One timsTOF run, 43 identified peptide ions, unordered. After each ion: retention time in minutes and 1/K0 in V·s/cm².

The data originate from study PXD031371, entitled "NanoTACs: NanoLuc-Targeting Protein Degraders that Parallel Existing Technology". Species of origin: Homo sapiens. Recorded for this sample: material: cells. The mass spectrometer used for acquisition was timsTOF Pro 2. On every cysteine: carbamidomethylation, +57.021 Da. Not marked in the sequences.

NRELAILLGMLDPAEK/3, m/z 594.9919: 107.3 min, 1/K0 0.890
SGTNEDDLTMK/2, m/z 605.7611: 39.6 min, 1/K0 0.872
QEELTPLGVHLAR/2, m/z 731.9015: 68.0 min, 1/K0 0.976
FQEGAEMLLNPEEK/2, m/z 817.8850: 78.3 min, 1/K0 1.013
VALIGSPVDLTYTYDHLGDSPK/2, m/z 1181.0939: 97.0 min, 1/K0 1.361
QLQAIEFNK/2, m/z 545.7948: 57.2 min, 1/K0 0.861
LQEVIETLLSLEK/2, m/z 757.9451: 107.4 min, 1/K0 1.014
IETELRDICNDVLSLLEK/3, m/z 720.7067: 111.6 min, 1/K0 0.870
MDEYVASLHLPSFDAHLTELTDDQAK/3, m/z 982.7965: 99.3 min, 1/K0 1.067
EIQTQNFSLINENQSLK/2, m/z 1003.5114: 81.7 min, 1/K0 1.128
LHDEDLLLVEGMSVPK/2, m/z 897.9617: 91.2 min, 1/K0 1.086
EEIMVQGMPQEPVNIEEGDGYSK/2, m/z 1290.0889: 89.3 min, 1/K0 1.266
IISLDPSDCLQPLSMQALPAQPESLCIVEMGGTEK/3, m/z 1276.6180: 110.3 min, 1/K0 1.145
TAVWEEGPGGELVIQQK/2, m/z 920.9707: 83.8 min, 1/K0 1.087
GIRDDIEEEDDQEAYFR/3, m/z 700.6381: 75.2 min, 1/K0 0.874
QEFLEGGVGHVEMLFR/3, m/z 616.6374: 95.5 min, 1/K0 0.901
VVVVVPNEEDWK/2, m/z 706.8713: 78.4 min, 1/K0 0.968
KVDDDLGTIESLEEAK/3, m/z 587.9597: 78.4 min, 1/K0 0.869
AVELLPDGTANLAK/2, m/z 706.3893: 77.1 min, 1/K0 0.964
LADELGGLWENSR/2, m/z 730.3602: 86.2 min, 1/K0 0.973
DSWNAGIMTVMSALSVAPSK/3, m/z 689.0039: 113.6 min, 1/K0 0.963
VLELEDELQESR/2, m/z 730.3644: 76.0 min, 1/K0 0.982
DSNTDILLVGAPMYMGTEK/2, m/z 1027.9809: 101.3 min, 1/K0 1.179
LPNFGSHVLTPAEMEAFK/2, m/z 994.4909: 92.0 min, 1/K0 1.170
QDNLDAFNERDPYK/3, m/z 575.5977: 59.2 min, 1/K0 0.838
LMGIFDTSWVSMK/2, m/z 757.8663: 106.1 min, 1/K0 1.025
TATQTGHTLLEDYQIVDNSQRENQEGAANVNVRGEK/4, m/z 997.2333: 71.1 min, 1/K0 1.033
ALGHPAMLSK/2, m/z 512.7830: 37.8 min, 1/K0 0.829
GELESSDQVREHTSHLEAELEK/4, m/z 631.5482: 63.5 min, 1/K0 0.901
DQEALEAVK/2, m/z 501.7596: 43.0 min, 1/K0 0.820
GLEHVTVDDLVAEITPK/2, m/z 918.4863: 98.5 min, 1/K0 1.115
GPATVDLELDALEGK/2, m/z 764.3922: 91.5 min, 1/K0 1.016
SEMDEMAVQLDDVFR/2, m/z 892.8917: 104.1 min, 1/K0 1.072
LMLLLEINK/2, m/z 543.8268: 93.9 min, 1/K0 0.870
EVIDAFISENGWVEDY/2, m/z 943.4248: 110.9 min, 1/K0 1.107
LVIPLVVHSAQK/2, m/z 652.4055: 68.6 min, 1/K0 0.984
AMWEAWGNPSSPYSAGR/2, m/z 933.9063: 86.5 min, 1/K0 1.084
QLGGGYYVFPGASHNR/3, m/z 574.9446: 65.1 min, 1/K0 0.875
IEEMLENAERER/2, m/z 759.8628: 51.7 min, 1/K0 0.986
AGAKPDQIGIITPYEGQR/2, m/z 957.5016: 65.9 min, 1/K0 1.107
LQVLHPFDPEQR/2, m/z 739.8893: 68.0 min, 1/K0 1.003
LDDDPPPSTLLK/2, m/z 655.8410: 64.6 min, 1/K0 0.934
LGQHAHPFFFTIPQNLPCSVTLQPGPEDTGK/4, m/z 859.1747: 99.2 min, 1/K0 0.976